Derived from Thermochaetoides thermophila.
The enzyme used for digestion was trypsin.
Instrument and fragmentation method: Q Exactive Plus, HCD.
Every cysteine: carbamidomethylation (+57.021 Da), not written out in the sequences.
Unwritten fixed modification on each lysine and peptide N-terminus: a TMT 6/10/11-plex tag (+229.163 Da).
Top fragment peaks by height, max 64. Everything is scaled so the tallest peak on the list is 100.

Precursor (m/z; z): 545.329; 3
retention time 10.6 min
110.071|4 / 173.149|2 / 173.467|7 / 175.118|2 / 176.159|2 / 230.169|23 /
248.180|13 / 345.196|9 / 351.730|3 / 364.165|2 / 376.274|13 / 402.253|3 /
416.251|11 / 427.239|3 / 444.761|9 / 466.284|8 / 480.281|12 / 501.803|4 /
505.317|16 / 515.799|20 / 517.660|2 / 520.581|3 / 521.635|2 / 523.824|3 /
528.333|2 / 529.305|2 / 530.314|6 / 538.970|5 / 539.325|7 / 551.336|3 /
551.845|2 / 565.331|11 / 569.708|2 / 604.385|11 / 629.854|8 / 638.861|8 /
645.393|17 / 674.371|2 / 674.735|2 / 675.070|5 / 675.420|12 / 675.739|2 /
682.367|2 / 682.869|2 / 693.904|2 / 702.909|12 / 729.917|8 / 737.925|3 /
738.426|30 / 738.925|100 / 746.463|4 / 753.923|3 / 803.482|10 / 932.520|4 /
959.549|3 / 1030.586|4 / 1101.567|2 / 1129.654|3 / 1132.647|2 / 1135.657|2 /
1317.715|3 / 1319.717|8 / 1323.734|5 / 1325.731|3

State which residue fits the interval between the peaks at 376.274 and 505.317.
The observed gap, 129.043, agrees with the residue mass of glutamate (E), 129.043.

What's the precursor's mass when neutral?
1632.965 Da, where the mass equals 3 times (m/z − 1.00728).

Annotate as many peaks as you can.
intact tag 230.169 | b1 345.196 | b2++ 351.730 | y1 376.274 | b3++ 416.251 | b4++ 444.761 | b5++ 480.281 | y2 505.317 | b6++ 515.799 | precursor-H2O+++ 539.325 | b7++ 565.331 | y3 604.385 | b8++ 629.854 | y8++ 645.393 | y4 675.420 | y5 746.463 | y6 803.482 | y7 932.520 | b5 959.549 | b6 1030.586 | b7 1129.654

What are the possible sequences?
DKEGAAVEK (confidence 99%)